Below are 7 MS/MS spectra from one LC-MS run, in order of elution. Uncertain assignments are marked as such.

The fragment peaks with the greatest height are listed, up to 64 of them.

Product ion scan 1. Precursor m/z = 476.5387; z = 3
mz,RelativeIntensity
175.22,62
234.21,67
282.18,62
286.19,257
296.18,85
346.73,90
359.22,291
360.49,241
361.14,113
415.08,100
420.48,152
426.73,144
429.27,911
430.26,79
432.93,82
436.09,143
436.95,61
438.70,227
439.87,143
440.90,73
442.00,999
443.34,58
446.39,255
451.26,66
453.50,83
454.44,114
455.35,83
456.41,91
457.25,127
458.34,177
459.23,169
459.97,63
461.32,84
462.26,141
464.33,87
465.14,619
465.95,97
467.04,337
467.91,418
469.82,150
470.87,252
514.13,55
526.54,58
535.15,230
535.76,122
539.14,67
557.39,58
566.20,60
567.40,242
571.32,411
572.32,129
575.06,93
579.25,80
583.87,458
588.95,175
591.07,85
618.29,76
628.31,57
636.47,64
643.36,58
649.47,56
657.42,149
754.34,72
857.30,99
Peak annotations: y1 175.22, a2 234.21, y5^2 286.19, y3 359.22, b5^2 360.49, b6^2 429.27, y4-NH3 457.25, precursor-H2O^3 470.87, b8^2 or b4-H2O 535.15, y5 571.32, y5 iso1 572.32, y9^2 583.87, b10-H2O^2 618.29, y10^2 657.42, b6 857.30
Peptide call: NFYQEHPDLAR with a calcium ion in place of two protons (+37.947 Da) (unlocalised) (strong)
Source protein: Probable ATP-dependent RNA helicase DDX5 (Ddx5, A0A8I6G4Y3)

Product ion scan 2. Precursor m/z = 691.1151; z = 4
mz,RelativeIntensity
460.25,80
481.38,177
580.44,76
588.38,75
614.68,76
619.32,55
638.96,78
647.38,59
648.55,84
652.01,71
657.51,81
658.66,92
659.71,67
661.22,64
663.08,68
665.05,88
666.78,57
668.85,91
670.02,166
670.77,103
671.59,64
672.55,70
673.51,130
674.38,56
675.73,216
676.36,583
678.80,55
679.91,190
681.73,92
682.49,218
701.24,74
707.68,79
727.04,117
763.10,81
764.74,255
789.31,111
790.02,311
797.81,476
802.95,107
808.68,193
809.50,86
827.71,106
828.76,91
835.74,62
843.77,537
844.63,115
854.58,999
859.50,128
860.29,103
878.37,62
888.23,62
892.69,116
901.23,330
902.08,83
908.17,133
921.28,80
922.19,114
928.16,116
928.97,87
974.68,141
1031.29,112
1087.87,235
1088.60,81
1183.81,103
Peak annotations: y4 460.25, y5 588.38, y11^2 638.96, b6-NH3 676.36, y6 701.24, y12^2 707.68, b15^2 or b22^3 843.77, y15^2 892.69, b16^2 901.23, y16^2 928.16, b17^2 974.68, b18^2 1031.29, b19^2 1087.87, y21^2 1183.81
Peptide call: (+57.02)-KPLPEADVAEIQHAEDFLIKPESK (weak)

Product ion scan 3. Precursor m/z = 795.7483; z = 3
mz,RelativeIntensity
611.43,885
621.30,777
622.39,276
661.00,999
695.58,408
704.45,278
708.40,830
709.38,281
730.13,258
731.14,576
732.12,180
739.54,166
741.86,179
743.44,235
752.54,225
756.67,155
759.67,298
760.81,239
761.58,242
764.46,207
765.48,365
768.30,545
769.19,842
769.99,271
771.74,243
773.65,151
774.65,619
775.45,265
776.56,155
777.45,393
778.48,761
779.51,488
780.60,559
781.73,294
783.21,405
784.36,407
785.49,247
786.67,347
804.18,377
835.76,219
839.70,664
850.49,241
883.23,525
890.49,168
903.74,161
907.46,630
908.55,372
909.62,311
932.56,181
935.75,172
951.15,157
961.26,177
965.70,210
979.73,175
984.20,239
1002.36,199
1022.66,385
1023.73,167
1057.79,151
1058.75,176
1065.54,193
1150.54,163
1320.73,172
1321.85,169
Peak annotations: nothing assigned
Peptide call: no reliable match

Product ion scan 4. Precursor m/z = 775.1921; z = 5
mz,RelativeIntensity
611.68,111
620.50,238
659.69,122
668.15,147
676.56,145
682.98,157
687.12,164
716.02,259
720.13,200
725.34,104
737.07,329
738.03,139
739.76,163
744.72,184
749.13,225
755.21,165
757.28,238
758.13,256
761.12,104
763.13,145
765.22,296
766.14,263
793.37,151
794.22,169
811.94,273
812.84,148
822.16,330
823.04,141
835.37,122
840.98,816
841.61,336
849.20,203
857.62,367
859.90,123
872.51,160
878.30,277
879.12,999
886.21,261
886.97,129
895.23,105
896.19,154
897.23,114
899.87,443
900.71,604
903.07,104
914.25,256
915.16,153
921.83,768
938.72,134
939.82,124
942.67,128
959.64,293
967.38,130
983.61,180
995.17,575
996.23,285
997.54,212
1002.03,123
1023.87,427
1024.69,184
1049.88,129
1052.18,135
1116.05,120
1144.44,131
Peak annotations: nothing assigned
Peptide call: not identified

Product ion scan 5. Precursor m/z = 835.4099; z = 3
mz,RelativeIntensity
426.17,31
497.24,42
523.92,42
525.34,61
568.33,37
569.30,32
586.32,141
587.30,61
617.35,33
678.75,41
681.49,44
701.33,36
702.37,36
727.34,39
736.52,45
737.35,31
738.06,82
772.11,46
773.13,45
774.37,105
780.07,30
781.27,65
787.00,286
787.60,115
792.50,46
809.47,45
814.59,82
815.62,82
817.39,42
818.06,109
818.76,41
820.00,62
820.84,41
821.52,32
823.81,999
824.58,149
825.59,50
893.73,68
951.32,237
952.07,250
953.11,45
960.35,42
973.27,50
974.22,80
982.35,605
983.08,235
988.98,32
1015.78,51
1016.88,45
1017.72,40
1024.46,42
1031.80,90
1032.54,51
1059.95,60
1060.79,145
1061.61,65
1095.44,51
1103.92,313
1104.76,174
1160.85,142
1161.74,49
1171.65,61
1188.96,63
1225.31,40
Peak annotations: b5-NH3 426.17, b6-NH3 525.34, y4-H2O 568.33, y4 586.32, y4 iso1 587.30, y5 701.33, y6 814.59, b18-H2O^2 951.32, y16^2 982.35, y17^2 1031.80, y19^2 1103.92
Peptide call: QGLSGVPILSEEELSLLDEFYK with a calcium ion in place of two protons (+37.947 Da); the site is not settled (weak)

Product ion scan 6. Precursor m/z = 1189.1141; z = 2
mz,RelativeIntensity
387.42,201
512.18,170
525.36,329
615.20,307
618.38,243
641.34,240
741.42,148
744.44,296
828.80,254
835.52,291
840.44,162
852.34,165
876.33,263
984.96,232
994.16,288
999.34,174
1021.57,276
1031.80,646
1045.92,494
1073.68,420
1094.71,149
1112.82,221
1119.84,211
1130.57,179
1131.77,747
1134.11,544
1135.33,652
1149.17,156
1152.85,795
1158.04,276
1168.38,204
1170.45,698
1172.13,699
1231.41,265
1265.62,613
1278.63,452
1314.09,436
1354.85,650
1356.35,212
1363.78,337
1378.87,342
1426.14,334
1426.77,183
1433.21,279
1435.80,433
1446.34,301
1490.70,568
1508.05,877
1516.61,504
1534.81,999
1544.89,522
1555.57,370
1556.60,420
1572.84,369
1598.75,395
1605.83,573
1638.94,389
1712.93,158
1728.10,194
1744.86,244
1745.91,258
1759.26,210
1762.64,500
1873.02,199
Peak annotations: y6 615.20, b7-H2O 641.34, a8 or y7-H2O 744.44, b11 999.34, y21^2 1073.68, b12-H2O 1094.71, b12 1112.82, y11 1265.62, b14 1354.85, y12 1378.87, y13 1435.80, y14 1534.81, y15 1605.83, b17-H2O 1744.86, b17-H2O iso1 1745.91
Peptide call: (+57.02)-SSGVALSIAVGLLEC(+57.02)TFPNTGAR (very weak)

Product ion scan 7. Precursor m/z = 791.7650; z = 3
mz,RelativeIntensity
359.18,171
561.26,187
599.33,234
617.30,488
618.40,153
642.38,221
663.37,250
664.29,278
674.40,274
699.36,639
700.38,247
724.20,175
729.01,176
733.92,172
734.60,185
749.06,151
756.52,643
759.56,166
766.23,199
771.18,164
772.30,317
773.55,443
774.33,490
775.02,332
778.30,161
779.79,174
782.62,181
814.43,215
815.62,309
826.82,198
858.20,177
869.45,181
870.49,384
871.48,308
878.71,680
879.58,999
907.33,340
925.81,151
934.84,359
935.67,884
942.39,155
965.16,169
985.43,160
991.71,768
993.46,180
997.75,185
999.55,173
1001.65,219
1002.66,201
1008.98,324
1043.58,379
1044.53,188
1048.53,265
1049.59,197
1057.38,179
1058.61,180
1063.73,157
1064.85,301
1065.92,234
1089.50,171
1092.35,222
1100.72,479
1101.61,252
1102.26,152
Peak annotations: y3 359.18, b5 561.26, y6 642.38, b12^2 663.37, b6 674.40, y7 699.36, y7 iso1 700.38, y8 814.43, y17^2 907.33, b9 997.75, b20^2 1043.58, y10 1048.53, y10 iso1 1049.59
Peptide call: (+57.02)-TAAFLLPILSQIYADGPGEALR (moderate)

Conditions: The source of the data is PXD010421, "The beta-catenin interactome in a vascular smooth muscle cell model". Sample organism: Rattus norvegicus. Conditions of this sample: strain: A10 (ATCC CRL-1476); material: aortic vascular smooth muscle cells; medium: high glucose DMEM with 10% fetal bovine serum; treatment: rabbit serum control pull-down; extract: immunoprecipitate eluate. Protease: trypsin. Instrument: LTQ Orbitrap Elite; fragmentation: CID. Fragments were measured at unit resolution, so match them within 0.5 m/z.